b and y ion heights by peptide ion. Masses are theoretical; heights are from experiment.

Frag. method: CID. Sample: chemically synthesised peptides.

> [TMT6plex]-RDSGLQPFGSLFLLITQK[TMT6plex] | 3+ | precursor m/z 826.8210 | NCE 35
359.7367: 2 (y4++)
376.2757: 29 (y1)
379.7216: 2 (b5++)
386.2713: 1 (b1)
416.2787: 2 (y5++)
443.7508: 5 (b6++)
472.8207: 5 (y6++)
492.2772: 2 (b7++)
501.2982: 3 (b2)
504.3343: 16 (y2)
546.3549: 3 (y7++)
565.8114: 4 (b8++)
588.3303: 7 (b3)
594.3221: 3 (b9++)
605.3820: 55 (y3)
637.8382: 12 (b10++)
645.3517: 4 (b4)
674.9237: 5 (y10++)
694.3802: 22 (b11++)
718.4661: 38 (y4)
748.4579: 6 (y11++)
758.4358: 8 (b5)
767.9144: 74 (b12++)
796.9843: 11 (y12++)
831.5501: 15 (y5)
861.0136: 3 (y13++)
880.9985: 100 (b14++)
886.4944: 10 (b6)
917.5556: 4 (y14++)
937.5405: 71 (b15++)
944.6342: 15 (y6)
946.0663: 2 (y15++)
983.5472: 2 (b7)
988.0643: 10 (b16++)
989.5824: 5 (y16++)
1047.0958: 4 (y17++)
1052.0936: 13 (b17++)
1091.7026: 5 (y7)
1130.6156: 3 (b8)
1187.6371: 2 (b9)
1387.7532: 3 (b11)
1495.9086: 6 (y11)
1534.8215: 2 (b12)
1592.9613: 2 (y12)
1760.9896: 1 (b14)

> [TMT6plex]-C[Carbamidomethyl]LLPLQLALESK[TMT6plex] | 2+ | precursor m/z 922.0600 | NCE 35
376.2757: 16 (y1)
390.2009: 9 (b1)
463.3078: 7 (y2)
503.2849: 14 (b2)
592.3503: 4 (y3)
616.3690: 28 (b3)
670.9211: 1 (y10++)
705.4344: 5 (y4)
713.4218: 1 (b4)
776.4716: 7 (y5)
826.5058: 3 (b5)
889.5556: 100 (y6)
954.5644: 3 (b6)
1017.6142: 3 (y7)
1067.6484: 3 (b7)
1130.6982: 1 (y8)
1138.6855: 4 (b8)
1227.7510: 43 (y9)
1251.7697: 3 (b9)
1340.8351: 7 (y10)
1380.8123: 4 (b10)
1453.9192: 3 (y11)
1467.8442: 8 (b11)

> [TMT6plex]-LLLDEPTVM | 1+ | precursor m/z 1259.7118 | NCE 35
447.2272: 1 (y4)
456.3383: 13 (b2)
569.4224: 14 (b3)
684.4493: 100 (b4)
813.4919: 87 (b5)
910.5447: 4 (b6)
917.4648: 1 (y8)
1011.5924: 23 (b7)
1110.6608: 53 (b8)

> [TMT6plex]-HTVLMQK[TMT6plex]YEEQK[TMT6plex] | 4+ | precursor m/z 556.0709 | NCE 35
234.6420: 1 (b2++)
252.6708: 3 (y2++)
284.1762: 9 (b3++)
317.1921: 3 (y3++)
340.7183: 31 (b4++)
367.2291: 3 (b1)
376.2757: 24 (y1)
381.7134: 2 (y4++)
406.2385: 15 (b5++)
428.2518: 4 (y6+++)
432.9336: 92 (b7+++)
463.2451: 8 (y5++)
468.2768: 5 (b2)
470.2678: 25 (b6++)
470.9380: 11 (y7+++)
487.2880: 36 (b8+++)
504.3343: 31 (y2)
514.6181: 23 (y8+++)
530.3022: 100 (b9+++)
567.3452: 26 (b3)
573.3164: 58 (b10+++)
585.3356: 4 (y10+++)
616.0026: 27 (b11+++)
619.0182: 5 (y11+++)
633.3769: 44 (y3)
641.8740: 16 (y6++)
648.8967: 31 (b7++)
680.4293: 22 (b4)
705.9033: 36 (y7++)
730.4284: 11 (b8++)
762.4195: 16 (y4)
771.4235: 28 (y8++)
794.9497: 17 (b9++)
811.4698: 5 (b5)
827.9656: 20 (y9++)
859.4710: 7 (b10++)
923.5003: 3 (b11++)
925.4828: 10 (y5)
928.0236: 6 (y11++)

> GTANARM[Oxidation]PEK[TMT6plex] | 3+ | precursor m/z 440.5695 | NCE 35
159.0764: 7 (b2)
230.1135: 3 (b3)
286.1510: 1 (b6++)
301.6892: 22 (y3++)
344.1565: 6 (b4)
359.6687: 12 (b7++)
375.2069: 10 (y4++)
376.2757: 23 (y1)
408.1951: 12 (b8++)
415.1936: 9 (b5)
453.2574: 44 (y5++)
472.7164: 5 (b9++)
488.7760: 31 (y6++)
505.3183: 5 (y2)
545.7975: 85 (y7++)
571.2947: 3 (b6)
581.3160: 100 (y8++)
602.3711: 26 (y3)
718.3301: 6 (b7)

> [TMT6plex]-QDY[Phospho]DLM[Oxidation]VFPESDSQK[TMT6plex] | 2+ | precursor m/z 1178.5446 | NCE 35
358.2288: 2 (b1)
376.2757: 10 (y1)
473.2557: 13 (b2)
504.3343: 3 (y2)
591.3663: 36 (y3)
706.3933: 9 (y4)
716.2854: 4 (b3)
793.4253: 16 (y5)
831.3123: 41 (b4)
922.4679: 3 (y6)
942.4204: 3 (y13++)
944.3964: 17 (b5)
1019.5207: 100 (y7)
1091.4318: 19 (b6)
1166.5891: 20 (y8)
1190.5002: 15 (b7)
1265.6575: 14 (y9)
1337.5686: 54 (b8)
1412.6929: 6 (y10)
1434.6213: 3 (b9)
1525.7770: 17 (y11)
1563.6639: 7 (b10)
1640.8040: 3 (y12)
1765.7229: 17 (b12)
1883.8336: 4 (y13)
1980.8136: 3 (b14)
1998.8605: 3 (y14)

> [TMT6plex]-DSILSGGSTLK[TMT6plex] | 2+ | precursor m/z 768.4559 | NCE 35
345.1971: 26 (b1)
376.2757: 31 (y1)
432.2292: 36 (b2)
489.3598: 15 (y2)
545.3132: 61 (b3)
590.4075: 14 (y3)
658.3973: 59 (b4)
677.4395: 12 (y4)
734.4610: 23 (y5)
745.4293: 35 (b5)
791.4824: 47 (y6)
802.4508: 10 (b6)
859.4723: 11 (b7)
878.5145: 100 (y7)
946.5043: 11 (b8)
991.5985: 77 (y8)
1047.5520: 14 (b9)
1104.6826: 16 (y9)
1160.6360: 15 (b10)
1191.7146: 36 (y10)

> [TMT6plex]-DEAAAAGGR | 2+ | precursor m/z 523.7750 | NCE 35
175.1190: 24 (y1)
180.6031: 1 (y4++)
232.1404: 4 (y2)
287.1588: 3 (y7++)
289.1619: 7 (y3)
345.1971: 71 (b1)
360.1990: 14 (y4)
431.2361: 18 (y5)
474.2397: 78 (b2)
502.2732: 97 (y6)
545.2769: 27 (b3)
573.3104: 85 (y7)
616.3140: 71 (b4)
687.3511: 100 (b5)
702.3529: 84 (y8)
758.3882: 79 (b6)
815.4097: 41 (b7)
872.4312: 47 (b8)